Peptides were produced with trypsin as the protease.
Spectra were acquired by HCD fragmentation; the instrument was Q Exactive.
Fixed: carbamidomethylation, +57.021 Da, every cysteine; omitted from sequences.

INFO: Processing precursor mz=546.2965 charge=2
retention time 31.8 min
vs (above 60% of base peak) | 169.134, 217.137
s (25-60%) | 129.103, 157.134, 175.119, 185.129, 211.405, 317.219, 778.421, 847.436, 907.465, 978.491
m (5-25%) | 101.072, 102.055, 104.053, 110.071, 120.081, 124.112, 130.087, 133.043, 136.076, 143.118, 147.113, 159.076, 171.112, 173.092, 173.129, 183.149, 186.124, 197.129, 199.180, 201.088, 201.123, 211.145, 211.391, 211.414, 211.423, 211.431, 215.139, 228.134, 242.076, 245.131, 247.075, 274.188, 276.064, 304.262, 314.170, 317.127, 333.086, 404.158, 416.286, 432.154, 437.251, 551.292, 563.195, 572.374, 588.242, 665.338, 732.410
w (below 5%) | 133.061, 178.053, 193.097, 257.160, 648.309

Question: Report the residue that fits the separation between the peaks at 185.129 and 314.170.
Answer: The observed gap, 129.041, agrees with the residue mass of glutamate (E), 129.043.

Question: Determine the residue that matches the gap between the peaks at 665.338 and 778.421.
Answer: The gap is 113.083, which matches leucine or isoleucine (L/I), residue mass 113.084.

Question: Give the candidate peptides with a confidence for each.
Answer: LAELNNYVR (99%)

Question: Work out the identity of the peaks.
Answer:
  102.06 immonium E
  136.08 immonium Y
  157.13 a2
  175.12 y1
  185.13 b2
  257.16 y2-NH3
  274.19 y2
  314.17 b3
  437.25 y3
  551.29 y4
  648.31 y5-NH3
  665.34 y5
  778.42 y6
  907.47 y7

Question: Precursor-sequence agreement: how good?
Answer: Computed m/z 546.2958, giving +1.2 ppm error.